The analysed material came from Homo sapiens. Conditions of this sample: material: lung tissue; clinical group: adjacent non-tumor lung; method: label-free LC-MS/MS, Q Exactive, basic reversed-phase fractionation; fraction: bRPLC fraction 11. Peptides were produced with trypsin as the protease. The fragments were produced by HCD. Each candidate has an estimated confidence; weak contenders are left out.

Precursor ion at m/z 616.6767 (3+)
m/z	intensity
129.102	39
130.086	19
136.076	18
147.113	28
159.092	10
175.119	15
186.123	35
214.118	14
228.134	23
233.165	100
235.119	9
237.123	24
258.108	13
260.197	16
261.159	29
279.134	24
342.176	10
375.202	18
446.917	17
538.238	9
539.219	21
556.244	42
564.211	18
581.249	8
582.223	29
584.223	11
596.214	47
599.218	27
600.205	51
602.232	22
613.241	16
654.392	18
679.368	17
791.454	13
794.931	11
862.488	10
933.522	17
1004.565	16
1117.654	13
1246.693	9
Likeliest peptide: FLNVQELAAAHHEKLK
Probability: 99%
Runners-up: nothing close
Precursor error: +1.6 ppm | Intensity explained: 43% | Organism: Homo sapiens | Observed mass: 1847.008 Da | Residues the ladder does not order: F1-L2, V4-Q5, H12-K14
Peak labels: y1-H2O (129.102); y1-NH3 (130.086); y1 (147.113); int. AAA (214.118); a2 (233.165); y2 (260.197); b2 (261.159); int. NVQ (342.176); b3 (375.202); y5 (654.392); y12-NH3(2+) (679.368); y6 (791.454); y7 (862.488); y8 (933.522); y9 (1004.565); y10 (1117.654); y11 (1246.693)